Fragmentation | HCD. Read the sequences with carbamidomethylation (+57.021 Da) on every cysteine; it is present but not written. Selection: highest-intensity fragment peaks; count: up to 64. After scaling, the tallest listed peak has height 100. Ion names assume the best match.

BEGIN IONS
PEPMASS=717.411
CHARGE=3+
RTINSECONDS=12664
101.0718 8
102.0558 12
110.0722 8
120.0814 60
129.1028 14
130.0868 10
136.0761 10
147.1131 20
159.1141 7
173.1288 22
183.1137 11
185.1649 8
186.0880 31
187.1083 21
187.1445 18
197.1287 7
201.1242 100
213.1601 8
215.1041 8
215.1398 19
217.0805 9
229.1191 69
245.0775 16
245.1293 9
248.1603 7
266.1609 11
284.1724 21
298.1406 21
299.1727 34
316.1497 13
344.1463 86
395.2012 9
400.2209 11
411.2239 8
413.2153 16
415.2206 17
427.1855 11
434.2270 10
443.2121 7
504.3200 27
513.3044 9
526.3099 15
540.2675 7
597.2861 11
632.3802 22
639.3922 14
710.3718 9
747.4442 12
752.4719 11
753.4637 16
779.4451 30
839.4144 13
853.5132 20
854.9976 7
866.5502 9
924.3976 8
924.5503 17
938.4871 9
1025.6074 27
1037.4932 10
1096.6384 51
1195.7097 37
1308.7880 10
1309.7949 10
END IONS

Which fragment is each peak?
y1 +K 147.1131, y2 +H 284.1724, y3 +E 413.2153, y5 +II 639.3922, y6 +L 752.4719, y7 +T 853.5132, y8 +A 924.5503, y9 +T 1025.6074, y9++ 513.3044, y10 +A 1096.6384, y11 +V 1195.7097, y12 +I 1308.7880, y14++ +GQ 747.4442, b2 +VE 229.1191, b3 +D 344.1463, b4 +V 443.2121, y1-H2O 129.1028, y1-NH3 130.0868, y2-H2O 266.1609, y3-H2O 395.2012, b9-NH3 938.4871, a2 201.1242, a3 316.1497, a4 415.2206, internal IV-CO 185.1649, internal GQ 186.0880, internal DV-CO 187.1083, internal TL-CO 187.1445, internal TL-H2O 197.1287, internal IV 213.1601, internal DV 215.1041, internal TL 215.1398, internal ED-CO 217.0805, internal ED 245.0775, internal LGQ 299.1727, internal TLGQ 400.2209, imm Q 101.0718, imm E 102.0558, imm H 110.0722, y12 13C 1309.7949

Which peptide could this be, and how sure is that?
1. VEDVTLGQIVATATLIIEHK (confidence 99%)

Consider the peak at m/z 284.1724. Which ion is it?
For m/z 284.1724, the assignment is y2: the last 2 residues (HK), charge 1+.

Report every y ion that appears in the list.
y1, y2, y3, y5, y6, y7, y8, y9, y10, y11, y12 and y14.